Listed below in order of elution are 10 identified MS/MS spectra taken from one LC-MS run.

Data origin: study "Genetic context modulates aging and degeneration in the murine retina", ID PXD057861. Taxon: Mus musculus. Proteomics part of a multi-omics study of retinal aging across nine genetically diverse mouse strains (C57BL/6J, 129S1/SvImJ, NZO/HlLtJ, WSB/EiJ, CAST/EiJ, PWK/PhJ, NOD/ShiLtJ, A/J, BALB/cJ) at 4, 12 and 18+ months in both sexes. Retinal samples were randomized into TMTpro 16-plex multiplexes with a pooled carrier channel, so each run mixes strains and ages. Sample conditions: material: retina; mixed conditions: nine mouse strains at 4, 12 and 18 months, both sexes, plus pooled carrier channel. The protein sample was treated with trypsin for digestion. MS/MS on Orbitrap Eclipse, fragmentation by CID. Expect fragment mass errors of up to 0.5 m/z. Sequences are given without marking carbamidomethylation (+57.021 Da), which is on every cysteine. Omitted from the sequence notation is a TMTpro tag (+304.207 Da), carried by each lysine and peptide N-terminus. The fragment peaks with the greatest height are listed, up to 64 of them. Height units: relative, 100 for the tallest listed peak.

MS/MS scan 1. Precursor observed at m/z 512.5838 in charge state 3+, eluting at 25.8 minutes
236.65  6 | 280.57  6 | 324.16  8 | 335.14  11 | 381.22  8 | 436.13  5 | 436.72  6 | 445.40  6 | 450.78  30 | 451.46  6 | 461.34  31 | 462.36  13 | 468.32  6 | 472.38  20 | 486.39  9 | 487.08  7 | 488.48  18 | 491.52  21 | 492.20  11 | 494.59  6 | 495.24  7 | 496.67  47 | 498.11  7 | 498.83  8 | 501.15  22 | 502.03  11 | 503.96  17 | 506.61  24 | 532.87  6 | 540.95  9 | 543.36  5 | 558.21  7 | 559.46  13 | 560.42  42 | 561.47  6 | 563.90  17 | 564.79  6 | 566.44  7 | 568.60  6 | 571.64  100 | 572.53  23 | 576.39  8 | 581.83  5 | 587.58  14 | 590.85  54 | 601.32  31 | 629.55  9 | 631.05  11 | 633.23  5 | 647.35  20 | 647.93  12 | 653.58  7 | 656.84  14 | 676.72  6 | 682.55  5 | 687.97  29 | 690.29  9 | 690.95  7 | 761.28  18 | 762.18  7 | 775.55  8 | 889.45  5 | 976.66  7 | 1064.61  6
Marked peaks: {"236.65": "y3^2+", "335.14": "y2", "381.22": "y5^2+", "445.40": "y6^2+", "461.34": "b2", "462.36": "b2 isotope", "468.32": "b6^2+", "472.38": "y3", "506.61": "precursor-H2O^3+", "532.87": "b7^2+", "560.42": "b3", "561.47": "b3 isotope", "601.32": "y4", "647.35": "b4", "761.28": "y5", "762.18": "y5 isotope", "775.55": "b5", "889.45": "y6", "1064.61": "b7"}
Peptide: GVVSQCEHCR (99%)

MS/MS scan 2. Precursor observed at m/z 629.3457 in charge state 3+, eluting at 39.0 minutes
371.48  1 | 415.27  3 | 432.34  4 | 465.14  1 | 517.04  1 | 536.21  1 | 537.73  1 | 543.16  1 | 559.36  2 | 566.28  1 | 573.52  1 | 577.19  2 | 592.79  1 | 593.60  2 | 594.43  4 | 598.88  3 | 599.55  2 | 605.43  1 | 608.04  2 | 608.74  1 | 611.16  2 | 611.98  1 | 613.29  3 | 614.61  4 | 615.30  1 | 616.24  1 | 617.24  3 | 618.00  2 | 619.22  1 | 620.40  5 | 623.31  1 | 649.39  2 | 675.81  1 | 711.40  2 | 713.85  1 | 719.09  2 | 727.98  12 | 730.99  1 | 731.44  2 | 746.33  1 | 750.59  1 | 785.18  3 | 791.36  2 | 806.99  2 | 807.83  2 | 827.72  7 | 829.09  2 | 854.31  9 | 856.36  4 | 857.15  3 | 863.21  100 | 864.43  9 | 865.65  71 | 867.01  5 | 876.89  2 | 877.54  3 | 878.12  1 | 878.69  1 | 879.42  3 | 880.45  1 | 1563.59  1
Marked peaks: {"415.27": "y3-NH3", "432.34": "y3", "711.40": "y10^2+", "719.09": "b8-H2O^2+", "727.98": "b8^2+", "856.36": "b10^2+"}
Peptide: CALTGQSKPCR (90%)

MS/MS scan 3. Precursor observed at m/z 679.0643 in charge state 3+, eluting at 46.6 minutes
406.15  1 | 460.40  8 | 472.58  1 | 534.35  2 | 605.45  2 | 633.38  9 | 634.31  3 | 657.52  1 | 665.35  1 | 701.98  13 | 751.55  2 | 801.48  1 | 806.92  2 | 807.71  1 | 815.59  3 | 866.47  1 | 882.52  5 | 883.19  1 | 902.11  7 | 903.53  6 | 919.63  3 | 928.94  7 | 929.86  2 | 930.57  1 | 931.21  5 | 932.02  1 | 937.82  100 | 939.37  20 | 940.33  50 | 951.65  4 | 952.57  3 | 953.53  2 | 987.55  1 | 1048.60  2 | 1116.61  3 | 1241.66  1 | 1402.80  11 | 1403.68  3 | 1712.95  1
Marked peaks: {"460.40": "y5^2+", "534.35": "b2", "633.38": "b3", "634.31": "b3 isotope", "701.98": "y10^2+", "751.55": "y11^2+", "801.48": "b5", "882.52": "b11^2+", "919.63": "y5", "931.21": "b12^2+", "987.55": "b7", "1048.60": "y6", "1116.61": "b8", "1402.80": "y10", "1403.68": "y10 isotope"}
Peptide: TQVPASVESQKPR (99%)

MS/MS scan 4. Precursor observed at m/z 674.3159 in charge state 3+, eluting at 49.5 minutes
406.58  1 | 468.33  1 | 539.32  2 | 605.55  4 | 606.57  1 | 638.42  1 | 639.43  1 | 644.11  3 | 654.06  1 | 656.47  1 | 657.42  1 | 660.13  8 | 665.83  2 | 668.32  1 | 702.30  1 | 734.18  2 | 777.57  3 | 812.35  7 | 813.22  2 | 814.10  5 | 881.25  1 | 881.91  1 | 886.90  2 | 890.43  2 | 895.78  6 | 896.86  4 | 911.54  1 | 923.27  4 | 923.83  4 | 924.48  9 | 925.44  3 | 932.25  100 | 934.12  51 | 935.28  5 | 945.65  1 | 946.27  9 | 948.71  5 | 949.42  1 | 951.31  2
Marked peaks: {"605.55": "b7^2+", "660.13": "y10^2+", "777.57": "y12^2+", "812.35": "y6", "813.22": "y6 isotope", "814.10": "b10^2+", "923.83": "b12^2+"}
Peptide: YAYSTYRPCCYGR (90%)

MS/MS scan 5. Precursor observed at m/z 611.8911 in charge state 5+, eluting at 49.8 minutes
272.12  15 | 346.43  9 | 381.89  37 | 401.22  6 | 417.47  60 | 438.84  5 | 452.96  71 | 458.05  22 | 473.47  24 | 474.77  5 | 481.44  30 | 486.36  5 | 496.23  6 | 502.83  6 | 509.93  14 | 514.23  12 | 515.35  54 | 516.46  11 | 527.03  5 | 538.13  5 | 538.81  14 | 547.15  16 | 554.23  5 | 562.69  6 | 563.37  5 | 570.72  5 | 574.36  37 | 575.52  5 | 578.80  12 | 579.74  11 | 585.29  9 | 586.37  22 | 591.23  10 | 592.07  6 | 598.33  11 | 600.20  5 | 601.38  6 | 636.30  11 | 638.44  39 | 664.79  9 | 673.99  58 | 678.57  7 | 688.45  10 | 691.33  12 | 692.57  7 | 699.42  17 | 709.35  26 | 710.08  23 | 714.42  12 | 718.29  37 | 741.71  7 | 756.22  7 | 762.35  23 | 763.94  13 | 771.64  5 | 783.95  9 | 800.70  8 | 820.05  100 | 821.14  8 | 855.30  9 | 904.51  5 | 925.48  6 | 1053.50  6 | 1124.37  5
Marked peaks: {"272.12": "y2", "381.89": "b5^2+", "401.22": "y3", "417.47": "b6^2+", "452.96": "b7^2+", "458.05": "y4 or y10^2+", "481.44": "b8^2+", "486.36": "y11^2+", "509.93": "b9^2+", "515.35": "y5", "516.46": "y5 isotope", "574.36": "b10^2+", "578.80": "y14^2+", "586.37": "y6", "638.44": "b12^2+", "673.99": "b13^2+", "678.57": "y16^2+", "691.33": "b4", "714.42": "y8", "762.35": "b5", "771.64": "y18^2+", "820.05": "y19^2+", "855.30": "y20^2+", "904.51": "b7"}
Peptide: DEAAAAAGGEGAAAPGEQAGGAGAEGAAGGEPR (90%)

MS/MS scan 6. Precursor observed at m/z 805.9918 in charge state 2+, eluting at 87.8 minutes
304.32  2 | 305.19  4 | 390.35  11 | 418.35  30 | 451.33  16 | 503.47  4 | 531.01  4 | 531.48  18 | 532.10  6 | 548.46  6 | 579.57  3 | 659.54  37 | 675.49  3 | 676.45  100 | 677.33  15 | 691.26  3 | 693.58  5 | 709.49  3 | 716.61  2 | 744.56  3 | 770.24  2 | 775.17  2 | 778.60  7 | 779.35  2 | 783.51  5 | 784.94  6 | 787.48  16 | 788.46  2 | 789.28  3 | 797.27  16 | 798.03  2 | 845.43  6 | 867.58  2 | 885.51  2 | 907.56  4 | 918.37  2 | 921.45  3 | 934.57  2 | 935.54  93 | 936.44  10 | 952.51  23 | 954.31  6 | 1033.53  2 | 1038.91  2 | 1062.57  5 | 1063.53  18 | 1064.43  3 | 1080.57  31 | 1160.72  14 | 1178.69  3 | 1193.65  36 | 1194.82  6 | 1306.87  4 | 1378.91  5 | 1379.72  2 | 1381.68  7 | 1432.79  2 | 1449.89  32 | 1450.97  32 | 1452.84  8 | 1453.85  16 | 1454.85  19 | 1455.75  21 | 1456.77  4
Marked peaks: {"390.35": "a1", "418.35": "b1", "451.33": "y1", "503.47": "a2", "531.48": "b2", "659.54": "b3", "676.45": "y3", "677.33": "y3 isotope", "778.60": "a4", "787.48": "y4-H2O", "797.27": "precursor-H2O^2+", "907.56": "a5", "934.57": "y5-H2O", "935.54": "b5", "936.44": "b5 isotope", "952.51": "y5", "1062.57": "y6-H2O", "1063.53": "y6-NH3", "1064.43": "y6-NH3 isotope", "1080.57": "y6", "1160.72": "b7", "1193.65": "y7", "1194.82": "y7 isotope"}
Peptide: LIQFEPQK (99%)

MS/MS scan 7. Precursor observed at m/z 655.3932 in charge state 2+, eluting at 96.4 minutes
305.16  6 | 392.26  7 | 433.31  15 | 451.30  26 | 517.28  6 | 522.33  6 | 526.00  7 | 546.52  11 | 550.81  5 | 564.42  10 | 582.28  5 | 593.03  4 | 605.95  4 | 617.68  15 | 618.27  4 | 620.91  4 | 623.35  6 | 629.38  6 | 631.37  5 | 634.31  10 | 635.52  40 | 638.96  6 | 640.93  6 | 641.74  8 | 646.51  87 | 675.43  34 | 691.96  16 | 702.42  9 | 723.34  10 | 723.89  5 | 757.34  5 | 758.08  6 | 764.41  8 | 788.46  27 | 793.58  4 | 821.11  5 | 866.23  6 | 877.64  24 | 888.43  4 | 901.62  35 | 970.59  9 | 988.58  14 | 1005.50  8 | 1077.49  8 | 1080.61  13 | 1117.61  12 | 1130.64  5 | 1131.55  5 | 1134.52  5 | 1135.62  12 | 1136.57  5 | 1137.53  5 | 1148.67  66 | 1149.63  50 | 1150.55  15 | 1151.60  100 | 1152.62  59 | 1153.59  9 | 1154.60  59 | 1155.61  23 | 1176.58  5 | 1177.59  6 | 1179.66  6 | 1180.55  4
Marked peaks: {"305.16": "y2-NH3", "392.26": "y3-NH3", "433.31": "b1", "522.33": "y4", "546.52": "b2", "635.52": "y5", "646.51": "precursor-H2O^2+", "675.43": "b3", "764.41": "y6", "788.46": "b4", "877.64": "y7", "901.62": "b5", "970.59": "b6-H2O", "988.58": "b6", "1117.61": "b7-H2O", "1135.62": "b7", "1136.57": "b7 isotope"}
Peptide: QLEILSFR (99%)

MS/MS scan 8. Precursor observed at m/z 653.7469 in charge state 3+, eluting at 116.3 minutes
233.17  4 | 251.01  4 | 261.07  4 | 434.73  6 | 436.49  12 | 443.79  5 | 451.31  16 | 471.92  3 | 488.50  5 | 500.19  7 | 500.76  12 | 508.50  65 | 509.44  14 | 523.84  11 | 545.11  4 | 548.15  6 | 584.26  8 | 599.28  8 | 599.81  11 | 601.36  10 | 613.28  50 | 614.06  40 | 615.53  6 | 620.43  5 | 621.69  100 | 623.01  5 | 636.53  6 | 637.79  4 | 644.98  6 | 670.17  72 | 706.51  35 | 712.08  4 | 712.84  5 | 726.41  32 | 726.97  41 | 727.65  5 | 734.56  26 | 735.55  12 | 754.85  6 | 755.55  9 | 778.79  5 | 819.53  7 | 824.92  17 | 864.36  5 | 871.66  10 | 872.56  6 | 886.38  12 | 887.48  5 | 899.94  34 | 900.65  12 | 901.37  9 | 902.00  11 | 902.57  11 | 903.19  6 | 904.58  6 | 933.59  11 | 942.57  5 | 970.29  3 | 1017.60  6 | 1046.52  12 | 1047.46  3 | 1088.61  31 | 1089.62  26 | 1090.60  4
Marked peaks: {"436.49": "y5^2+", "451.31": "y1", "471.92": "y6^2+", "508.50": "y2", "545.11": "b8^2+", "599.28": "b3-H2O", "613.28": "b9^2+", "615.53": "y9^2+", "621.69": "y3", "670.17": "b10^2+", "726.41": "b11^2+", "734.56": "y4", "735.55": "y4 isotope", "778.79": "y12^2+", "871.66": "y5", "872.56": "y5 isotope", "904.58": "b6", "942.57": "y6", "1017.60": "b7", "1088.61": "b8", "1089.62": "b8 isotope"}
Peptide: VVNLSSIAHLIGK (99%)

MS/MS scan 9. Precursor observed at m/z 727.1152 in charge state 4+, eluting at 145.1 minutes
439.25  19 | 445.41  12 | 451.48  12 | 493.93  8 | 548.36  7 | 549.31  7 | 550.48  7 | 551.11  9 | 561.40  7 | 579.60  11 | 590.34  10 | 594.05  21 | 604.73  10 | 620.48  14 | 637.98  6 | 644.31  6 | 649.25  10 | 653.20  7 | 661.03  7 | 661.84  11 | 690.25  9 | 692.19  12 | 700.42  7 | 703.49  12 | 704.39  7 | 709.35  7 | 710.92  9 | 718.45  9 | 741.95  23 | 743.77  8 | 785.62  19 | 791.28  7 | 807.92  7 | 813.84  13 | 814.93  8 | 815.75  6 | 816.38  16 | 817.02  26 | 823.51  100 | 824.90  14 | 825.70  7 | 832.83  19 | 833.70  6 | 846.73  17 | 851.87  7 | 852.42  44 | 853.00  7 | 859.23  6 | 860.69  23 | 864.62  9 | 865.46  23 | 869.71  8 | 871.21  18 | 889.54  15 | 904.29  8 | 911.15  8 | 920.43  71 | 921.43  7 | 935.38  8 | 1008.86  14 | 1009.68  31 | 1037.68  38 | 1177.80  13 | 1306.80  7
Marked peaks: {"439.25": "y4", "590.34": "b3", "703.49": "b4", "704.39": "b4 isotope", "824.90": "y14^2+", "860.69": "y15^2+", "889.54": "b6", "904.29": "y16^2+", "1037.68": "y19^2+", "1177.80": "b19^2+"}
Peptide: GVEIEGPLSAQTNWDIAHMISGFE (90%)

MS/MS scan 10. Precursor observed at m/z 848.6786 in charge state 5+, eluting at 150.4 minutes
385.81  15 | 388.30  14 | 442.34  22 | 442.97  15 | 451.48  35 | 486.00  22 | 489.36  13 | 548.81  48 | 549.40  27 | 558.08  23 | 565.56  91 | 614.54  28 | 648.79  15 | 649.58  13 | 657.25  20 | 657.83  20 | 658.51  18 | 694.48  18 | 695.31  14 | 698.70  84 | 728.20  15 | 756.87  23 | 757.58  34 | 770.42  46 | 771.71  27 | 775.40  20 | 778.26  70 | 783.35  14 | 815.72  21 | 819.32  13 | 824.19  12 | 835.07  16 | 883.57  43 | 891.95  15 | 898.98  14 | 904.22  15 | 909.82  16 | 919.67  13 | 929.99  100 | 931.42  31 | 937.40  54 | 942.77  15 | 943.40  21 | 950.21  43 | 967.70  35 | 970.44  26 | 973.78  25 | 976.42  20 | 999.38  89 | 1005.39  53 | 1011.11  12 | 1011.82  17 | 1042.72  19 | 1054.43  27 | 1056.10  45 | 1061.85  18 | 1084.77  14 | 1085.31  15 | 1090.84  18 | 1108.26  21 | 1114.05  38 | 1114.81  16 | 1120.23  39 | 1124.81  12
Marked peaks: {"451.48": "y1", "489.36": "b2", "565.56": "y2", "694.48": "y3", "770.42": "b5", "883.57": "b6", "950.21": "b16^2+", "967.70": "y6", "1061.85": "y23^3+"}
Peptide: IAPALISSGISVVEQEKLDNLMLELDGTENK (90%)